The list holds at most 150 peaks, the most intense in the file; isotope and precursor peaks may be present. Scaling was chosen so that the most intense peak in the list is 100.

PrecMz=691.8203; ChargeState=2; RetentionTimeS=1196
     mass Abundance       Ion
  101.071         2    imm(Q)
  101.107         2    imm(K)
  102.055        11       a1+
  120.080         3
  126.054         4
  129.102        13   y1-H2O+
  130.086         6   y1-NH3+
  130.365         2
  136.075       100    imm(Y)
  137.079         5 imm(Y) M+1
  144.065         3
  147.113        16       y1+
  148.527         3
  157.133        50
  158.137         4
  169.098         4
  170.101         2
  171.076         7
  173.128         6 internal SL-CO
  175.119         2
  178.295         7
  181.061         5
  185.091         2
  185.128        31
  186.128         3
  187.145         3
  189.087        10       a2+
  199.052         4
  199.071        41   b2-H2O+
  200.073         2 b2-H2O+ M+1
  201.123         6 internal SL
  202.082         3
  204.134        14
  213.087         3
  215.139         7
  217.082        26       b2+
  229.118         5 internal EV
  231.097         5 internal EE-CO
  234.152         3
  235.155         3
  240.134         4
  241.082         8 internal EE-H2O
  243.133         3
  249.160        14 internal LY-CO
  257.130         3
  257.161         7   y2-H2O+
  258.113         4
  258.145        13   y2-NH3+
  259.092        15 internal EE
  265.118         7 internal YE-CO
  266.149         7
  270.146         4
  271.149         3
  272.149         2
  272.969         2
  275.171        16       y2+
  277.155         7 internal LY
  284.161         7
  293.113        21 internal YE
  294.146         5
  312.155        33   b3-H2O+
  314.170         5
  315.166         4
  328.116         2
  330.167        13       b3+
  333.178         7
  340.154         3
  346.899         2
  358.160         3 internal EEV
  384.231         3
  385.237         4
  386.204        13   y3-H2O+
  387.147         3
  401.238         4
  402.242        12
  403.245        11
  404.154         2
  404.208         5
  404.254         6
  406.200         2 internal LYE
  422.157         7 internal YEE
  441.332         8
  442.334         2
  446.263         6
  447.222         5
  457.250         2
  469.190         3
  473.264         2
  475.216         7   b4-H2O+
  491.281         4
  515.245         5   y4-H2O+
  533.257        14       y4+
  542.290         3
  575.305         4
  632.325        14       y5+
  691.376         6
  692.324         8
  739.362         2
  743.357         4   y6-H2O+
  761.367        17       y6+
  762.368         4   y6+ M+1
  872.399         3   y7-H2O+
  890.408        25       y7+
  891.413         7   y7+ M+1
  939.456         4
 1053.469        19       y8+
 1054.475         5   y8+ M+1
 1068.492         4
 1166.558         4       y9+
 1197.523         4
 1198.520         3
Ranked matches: {"ESLYEEVEEQK": "99%"}
Modifications: none
Molecular formula: C59H91N13O25
Calculated monoisotopic mass: 1381.6249 Da
Explained intensity: 61%
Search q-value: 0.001
Residues the ladder does not order: E1-S2

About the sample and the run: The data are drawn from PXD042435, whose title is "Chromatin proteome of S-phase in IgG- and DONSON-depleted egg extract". Organism(s): Xenopus laevis. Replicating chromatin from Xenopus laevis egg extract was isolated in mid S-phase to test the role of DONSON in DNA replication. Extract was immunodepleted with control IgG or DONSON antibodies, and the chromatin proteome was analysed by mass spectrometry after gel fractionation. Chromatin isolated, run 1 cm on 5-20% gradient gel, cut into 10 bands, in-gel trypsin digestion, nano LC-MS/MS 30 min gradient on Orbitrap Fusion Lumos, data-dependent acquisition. Sample details: material: egg extract replicating chromatin; fraction: band 05. Peptides were generated by digestion with trypsin. The experiment used Orbitrap Fusion Lumos as its mass spectrometer.